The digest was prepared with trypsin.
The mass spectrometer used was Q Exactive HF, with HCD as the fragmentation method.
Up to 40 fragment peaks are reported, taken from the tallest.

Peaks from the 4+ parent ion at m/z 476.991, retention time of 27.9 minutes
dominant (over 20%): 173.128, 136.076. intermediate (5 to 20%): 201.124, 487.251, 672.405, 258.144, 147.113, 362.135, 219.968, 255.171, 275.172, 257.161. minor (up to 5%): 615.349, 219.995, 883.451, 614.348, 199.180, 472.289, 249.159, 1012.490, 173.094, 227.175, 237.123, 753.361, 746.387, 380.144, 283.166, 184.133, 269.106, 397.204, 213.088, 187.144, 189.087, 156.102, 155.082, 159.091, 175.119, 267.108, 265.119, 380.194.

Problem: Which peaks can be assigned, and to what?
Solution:
147.11 y1 +K
275.17 y2 +Q
487.25 y4 +PD
615.35 y5 +K
746.39 y6 +M
883.45 y7 +H
1012.49 y8 +E
201.12 b2 +SI
257.16 y2-H2O
258.14 y2-NH3
173.13 a2
213.09 int. PD
237.12 int. TY-CO
265.12 int. TY
267.11 int. EH
269.11 int. HM
362.14 int. DTY-H2O
380.14 int. DTY
380.19 int. IEH
397.20 int. HMK
136.08 imm(Y)

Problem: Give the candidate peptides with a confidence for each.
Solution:
1. SISLDTYIEHMKPDQK: very high, 99%

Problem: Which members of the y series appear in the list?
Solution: y1, y2, y4, y5, y6, y7 and y8.